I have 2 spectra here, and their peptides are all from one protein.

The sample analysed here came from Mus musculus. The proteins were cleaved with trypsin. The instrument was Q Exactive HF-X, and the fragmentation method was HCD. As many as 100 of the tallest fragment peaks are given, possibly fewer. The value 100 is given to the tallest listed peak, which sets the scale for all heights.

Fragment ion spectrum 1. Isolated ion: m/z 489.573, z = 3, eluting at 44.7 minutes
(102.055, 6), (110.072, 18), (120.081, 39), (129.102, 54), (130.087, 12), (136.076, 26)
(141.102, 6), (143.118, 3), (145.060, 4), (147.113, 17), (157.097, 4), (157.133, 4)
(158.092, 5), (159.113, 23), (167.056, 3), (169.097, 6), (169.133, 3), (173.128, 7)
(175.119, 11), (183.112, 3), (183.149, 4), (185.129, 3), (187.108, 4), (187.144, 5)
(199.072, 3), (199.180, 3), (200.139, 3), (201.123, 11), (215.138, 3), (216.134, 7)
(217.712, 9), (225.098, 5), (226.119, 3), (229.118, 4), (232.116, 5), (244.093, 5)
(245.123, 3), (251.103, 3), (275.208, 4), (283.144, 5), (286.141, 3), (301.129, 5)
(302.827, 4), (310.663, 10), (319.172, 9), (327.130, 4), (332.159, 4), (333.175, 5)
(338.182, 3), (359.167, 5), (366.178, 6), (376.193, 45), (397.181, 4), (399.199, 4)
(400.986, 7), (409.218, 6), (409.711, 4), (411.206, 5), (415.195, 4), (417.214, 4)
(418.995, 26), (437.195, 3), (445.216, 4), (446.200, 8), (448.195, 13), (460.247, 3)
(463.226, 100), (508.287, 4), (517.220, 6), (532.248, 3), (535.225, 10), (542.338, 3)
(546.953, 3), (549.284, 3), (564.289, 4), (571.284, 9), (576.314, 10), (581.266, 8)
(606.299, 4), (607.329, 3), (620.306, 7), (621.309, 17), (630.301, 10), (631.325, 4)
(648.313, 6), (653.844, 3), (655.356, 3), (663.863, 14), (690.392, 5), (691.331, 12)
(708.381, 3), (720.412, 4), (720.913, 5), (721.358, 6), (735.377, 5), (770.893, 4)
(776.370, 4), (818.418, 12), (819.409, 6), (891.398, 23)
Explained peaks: y1 +R at 175.119 | y3 +GS at 319.172 | y4 +G at 376.193 | y5 +S at 463.226 | y5²⁺ at 232.116 | y6 +L at 576.314 | y7 +D at 691.331 | b3 +FYH at 448.195 | b4 +S at 535.225 | b5 +I at 648.313 | b6 +Q at 776.370 | b7 +D at 891.398 | b7²⁺ at 446.200 | y1-NH3 at 158.092 | y2-NH3 at 245.123 | y4-NH3 at 359.167 | y5-H2O at 445.216 | b4-H2O at 517.220 | b5-H2O at 630.301 | b7-H2O²⁺ at 437.195 | a2 at 283.144 | int. SG at 145.060 | int. SI-CO at 173.128 | int. SI-H2O at 183.112 | int. SI at 201.123 | int. HS at 225.098 | int. DL at 229.118 | int. QD at 244.093 | int. YH at 301.129 | int. HSI at 338.182 | H immonium at 110.072 | F immonium at 120.081 | Y immonium at 136.076
Rank 1: FYHSIQDLSGGSR
Est. probability: 0.99

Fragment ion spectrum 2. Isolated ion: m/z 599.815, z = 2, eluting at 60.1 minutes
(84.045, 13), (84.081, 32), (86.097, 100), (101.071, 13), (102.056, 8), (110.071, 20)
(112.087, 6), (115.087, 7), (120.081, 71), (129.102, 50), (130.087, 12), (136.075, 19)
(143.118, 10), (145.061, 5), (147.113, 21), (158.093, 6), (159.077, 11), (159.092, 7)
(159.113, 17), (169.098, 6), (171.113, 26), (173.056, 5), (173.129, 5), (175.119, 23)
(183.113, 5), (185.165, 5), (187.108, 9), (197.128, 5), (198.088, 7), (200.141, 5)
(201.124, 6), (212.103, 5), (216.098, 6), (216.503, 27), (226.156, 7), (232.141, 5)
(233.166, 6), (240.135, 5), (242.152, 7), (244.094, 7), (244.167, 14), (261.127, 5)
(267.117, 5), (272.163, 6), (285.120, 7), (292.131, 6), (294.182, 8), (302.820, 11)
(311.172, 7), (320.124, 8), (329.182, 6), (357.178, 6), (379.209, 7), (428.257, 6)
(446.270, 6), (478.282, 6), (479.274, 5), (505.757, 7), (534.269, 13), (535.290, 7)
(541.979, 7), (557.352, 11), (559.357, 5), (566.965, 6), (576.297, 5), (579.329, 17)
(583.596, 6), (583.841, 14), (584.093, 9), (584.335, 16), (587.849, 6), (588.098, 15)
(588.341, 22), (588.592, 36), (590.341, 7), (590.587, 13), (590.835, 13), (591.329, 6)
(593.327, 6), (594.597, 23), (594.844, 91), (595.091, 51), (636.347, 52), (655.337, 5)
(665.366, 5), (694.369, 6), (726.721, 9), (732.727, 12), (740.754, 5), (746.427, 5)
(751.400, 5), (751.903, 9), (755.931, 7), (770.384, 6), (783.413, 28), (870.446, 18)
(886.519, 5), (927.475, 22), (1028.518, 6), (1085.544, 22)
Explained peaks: y2 +RG at 232.141 | y3 +F at 379.209 | y4 +V at 478.282 | y5 +T at 579.329 | y6 +G at 636.347 | y7 +F at 783.413 | y8 +S at 870.446 | y9 +G at 927.475 | y10 +T at 1028.518 | y11 +G at 1085.544 | b2 +IG at 171.113 | b3 +T at 272.163 | b4 +G at 329.182 | y10-H2O²⁺ at 505.757 | y11-H2O²⁺ at 534.269 | b4-H2O at 311.172 | a2 at 143.118 | a3 at 244.167 | int. GTG-H2O at 198.088 | int. GTG at 216.098 | int. GSF at 292.131 | L/I immonium at 86.097 | R-NH3 immonium at 112.087 | F immonium at 120.081
Rank 1: IGTGSFGTVFRG
Est. probability: 0.99

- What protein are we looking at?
  Serine/threonine-protein kinase A-Raf (Araf, P04627).

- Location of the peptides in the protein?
  FYHSIQDLSGGSR (154-166), IGTGSFGTVFRG (314-325).

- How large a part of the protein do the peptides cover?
  Out of 604 residues, 25; that is 4%.